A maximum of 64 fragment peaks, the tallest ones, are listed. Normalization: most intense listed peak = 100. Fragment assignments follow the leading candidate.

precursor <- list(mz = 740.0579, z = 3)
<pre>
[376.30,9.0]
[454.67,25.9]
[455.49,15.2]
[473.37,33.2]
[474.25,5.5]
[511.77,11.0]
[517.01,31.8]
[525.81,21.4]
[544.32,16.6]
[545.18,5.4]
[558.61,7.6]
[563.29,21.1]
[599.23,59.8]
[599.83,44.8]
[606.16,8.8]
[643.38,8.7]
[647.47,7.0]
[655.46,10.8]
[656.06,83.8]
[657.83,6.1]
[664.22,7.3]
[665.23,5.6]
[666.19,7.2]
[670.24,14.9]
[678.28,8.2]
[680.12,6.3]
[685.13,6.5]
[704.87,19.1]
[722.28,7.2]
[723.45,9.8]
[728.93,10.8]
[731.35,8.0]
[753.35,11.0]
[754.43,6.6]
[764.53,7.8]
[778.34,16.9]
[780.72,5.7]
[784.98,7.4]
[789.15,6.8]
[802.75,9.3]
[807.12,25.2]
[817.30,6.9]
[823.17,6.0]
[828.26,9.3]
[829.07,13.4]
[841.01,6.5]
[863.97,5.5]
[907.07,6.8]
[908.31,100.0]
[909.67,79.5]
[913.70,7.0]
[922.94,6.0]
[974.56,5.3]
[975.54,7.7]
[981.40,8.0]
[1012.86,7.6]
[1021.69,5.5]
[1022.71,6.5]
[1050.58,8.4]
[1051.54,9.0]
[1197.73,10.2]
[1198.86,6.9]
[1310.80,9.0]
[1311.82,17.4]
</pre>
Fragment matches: [(563.29, "y5"), (664.22, "y6"), (908.31, "y8"), (454.67, "y8^2"), (1021.69, "y9"), (685.13, "y12^2"), (807.12, "y14^2"), (606.16, "b3"), (753.35, "b4"), (1050.58, "b7"), (525.81, "b7^2"), (1197.73, "b8"), (599.23, "b8^2"), (1310.80, "b9"), (656.06, "b9^2"), (704.87, "b10^2"), (778.34, "b11^2"), (828.26, "b12^2"), (754.43, "b4 isotope"), (1198.86, "b8 isotope")]
Candidates, best first:
1. (tmt)-QFTFPTVFLPFTPSM(ox)GR (confidence 99%)
Monoisotopic mass: 2217.1495 Da | Precursor mass error: +1.1 ppm | Share of listed intensity explained: 47% | Protein match: Cell division cycle protein 123 (PAPYR_4889, A0ABQ8UIP7) | Observed mass: 2217.152 Da

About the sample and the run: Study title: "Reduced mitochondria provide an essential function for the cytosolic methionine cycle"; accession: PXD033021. Sampled organism(s): Paratrimastix pyriformis. Sample details: material: cells; tmt channels: differential centrifugation subcellular fractions (LOPIT). Digestion enzyme: trypsin. Instrument used: Orbitrap Fusion. Fragmentation used: CID. Fragments were measured at unit resolution, so match them within 0.5 m/z.